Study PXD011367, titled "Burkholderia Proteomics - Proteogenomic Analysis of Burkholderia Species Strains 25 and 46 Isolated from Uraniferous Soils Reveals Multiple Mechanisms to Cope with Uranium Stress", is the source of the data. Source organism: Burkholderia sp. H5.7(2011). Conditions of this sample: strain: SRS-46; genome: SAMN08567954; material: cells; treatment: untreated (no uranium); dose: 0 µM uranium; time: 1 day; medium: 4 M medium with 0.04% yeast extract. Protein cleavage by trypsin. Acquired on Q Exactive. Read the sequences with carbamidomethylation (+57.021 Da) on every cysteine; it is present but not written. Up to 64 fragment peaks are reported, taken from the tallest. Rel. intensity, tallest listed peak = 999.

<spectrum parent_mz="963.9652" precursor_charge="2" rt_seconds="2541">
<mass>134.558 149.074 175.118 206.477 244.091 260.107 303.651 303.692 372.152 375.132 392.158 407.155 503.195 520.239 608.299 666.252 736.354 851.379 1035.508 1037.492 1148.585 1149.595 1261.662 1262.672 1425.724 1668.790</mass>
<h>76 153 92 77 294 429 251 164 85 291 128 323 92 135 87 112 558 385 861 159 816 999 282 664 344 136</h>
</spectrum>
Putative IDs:
1. MQDQYILALDQGTTSSR	99%
Mods: none; Calculated monoisotopic mass: 1925.9153 Da; Share of listed intensity explained: 73%; Protein match: Glycerol kinase (glpK, A0A0J5XDW6); Protein positions: 1-17; Observed mass: 1925.916 Da; Residues the ladder does not order: M1-Q2, A8-L9, G12-S16
Fragment assignments: 175.118 [y1]; 244.091 [internal-QD]; 260.107 [b2]; 372.152 [internal-QDQ]; 375.132 [b3]; 407.155 [internal-DQY]; 503.195 [b4]; 520.239 [internal-DQYI]; 608.299 [y6]; 666.252 [b5]; 736.354 [y7]; 851.379 [y8]; 1035.508 [y10]; 1148.585 [y11]; 1149.595 [y11 13C]; 1261.662 [y12]